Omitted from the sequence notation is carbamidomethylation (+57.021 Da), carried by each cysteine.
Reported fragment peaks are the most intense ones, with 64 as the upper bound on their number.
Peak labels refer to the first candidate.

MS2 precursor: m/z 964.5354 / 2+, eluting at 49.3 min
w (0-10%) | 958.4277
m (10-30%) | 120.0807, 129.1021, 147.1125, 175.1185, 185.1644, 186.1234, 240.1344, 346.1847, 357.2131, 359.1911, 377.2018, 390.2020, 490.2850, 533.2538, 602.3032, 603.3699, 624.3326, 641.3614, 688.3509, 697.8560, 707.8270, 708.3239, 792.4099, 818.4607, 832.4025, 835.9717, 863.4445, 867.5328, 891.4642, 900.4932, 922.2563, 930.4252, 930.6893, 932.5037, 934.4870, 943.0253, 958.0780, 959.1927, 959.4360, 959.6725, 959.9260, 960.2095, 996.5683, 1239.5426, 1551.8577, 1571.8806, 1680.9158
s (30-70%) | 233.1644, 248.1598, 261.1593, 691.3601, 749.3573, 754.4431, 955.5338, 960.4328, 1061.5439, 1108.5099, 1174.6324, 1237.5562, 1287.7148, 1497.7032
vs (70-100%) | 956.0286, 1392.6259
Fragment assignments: y1 +K (147.1125), y2 +T (248.1598), y3 +E (377.2018), y4 +L (490.2850), y5 +L (603.3699), y7 +SQ (818.4607), y8 +N (932.5037), y9 +E (1061.5439), y10 +L (1174.6324), y11 +L (1287.7148), y14 +GNL (1571.8806), y15²⁺ +V (835.9717), y16²⁺ +E (900.4932), b3 +KEV (357.2131), b6 +GNL (641.3614), b7 +L (754.4431), b8 +L (867.5328), b9 +E (996.5683), b14 (1551.8577), b15 +E (1680.9158), y1-H2O (129.1021), y3-H2O (359.1911), b2-H2O (240.1344), b6-NH3 (624.3326), precursor-H2O²⁺ (955.5338), precursor-NH3²⁺ (956.0286)
Peptide call: KEVGNLLLENSQLLETK
Certainty: high
Close rivals: none close
Molecular formula: C84H146N22O29; Theoretical neutral mass: 1927.0626 Da; Mass error: -3.3 ppm; Intensity explained: 44%; Organism: Homo sapiens

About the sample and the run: The sample originates from Homo sapiens. MS/MS fragmentation: HCD.